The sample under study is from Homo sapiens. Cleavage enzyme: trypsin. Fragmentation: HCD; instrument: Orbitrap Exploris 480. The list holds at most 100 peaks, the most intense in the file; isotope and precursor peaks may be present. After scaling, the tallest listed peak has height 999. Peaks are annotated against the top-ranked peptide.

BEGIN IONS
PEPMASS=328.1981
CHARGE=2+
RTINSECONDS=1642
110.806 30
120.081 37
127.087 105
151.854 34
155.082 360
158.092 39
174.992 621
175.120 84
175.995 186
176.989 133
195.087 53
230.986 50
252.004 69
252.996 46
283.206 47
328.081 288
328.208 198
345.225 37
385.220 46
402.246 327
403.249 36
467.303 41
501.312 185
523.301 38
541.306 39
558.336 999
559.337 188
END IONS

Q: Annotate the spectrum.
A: 127.087 (a2) | 155.082 (b2) | 158.092 (y1-NH3) | 175.120 (y1) | 345.225 (y3) | 385.220 (y4-NH3) | 402.246 (y4) | 403.249 (y4 13C) | 501.312 (y5) | 541.306 (y6-NH3) | 558.336 (y6) | 559.337 (y6 13C)

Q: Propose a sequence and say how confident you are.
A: PGVGGLR
ID confidence: strong

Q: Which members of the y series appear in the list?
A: y1, y3, y4, y5 and y6.